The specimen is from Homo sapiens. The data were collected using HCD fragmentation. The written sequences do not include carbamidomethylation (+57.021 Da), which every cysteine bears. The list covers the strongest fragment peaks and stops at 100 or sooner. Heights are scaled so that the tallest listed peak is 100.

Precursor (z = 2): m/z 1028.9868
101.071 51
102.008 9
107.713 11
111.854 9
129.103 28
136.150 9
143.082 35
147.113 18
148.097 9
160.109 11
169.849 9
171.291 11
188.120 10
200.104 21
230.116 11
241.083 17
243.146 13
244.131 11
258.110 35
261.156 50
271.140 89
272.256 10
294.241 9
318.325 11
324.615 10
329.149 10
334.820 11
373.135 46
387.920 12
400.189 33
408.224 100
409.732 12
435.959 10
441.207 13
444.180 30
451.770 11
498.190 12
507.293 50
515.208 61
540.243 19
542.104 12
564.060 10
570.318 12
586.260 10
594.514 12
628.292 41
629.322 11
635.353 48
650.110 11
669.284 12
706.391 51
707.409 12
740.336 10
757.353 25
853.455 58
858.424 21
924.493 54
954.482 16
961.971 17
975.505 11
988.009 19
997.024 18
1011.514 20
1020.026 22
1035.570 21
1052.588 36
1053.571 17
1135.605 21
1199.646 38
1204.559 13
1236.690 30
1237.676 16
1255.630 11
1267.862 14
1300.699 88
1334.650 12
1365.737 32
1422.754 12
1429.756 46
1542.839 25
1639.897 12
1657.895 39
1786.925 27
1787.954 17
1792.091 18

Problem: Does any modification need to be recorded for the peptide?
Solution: Yes: oxidation on M9.

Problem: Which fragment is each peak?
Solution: {"147.113": "y1 +K", "261.156": "y2 +N", "408.224": "y3 +F", "507.293": "y4 +V", "635.353": "y5 +Q", "706.391": "y6 +A", "853.455": "y7 +F", "924.493": "y8 +A", "143.082": "b2 +AA", "271.140": "b3 +Q", "400.189": "b4 +E", "515.208": "b5 +D", "628.292": "b6 +L", "129.103": "y1-H2O", "244.131": "y2-NH3", "498.190": "b5-NH3", "243.146": "a3", "373.135": "internal QED", "101.071": "immonium Q"}

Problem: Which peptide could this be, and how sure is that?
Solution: AAQEDLETM[+15.9949]QAFAQVFNK - almost certain

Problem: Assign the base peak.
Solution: That peak, m/z 408.224, is y3: the last 3 residues (FNK), charge 1+.

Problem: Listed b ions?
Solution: b2, b3, b4, b5 and b6.

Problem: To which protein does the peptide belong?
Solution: eIF5-mimic protein 2 (BZW1, Q7L1Q6), residues 99 to 116.

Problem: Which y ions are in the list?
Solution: y1, y2, y3, y4, y5, y6, y7 and y8.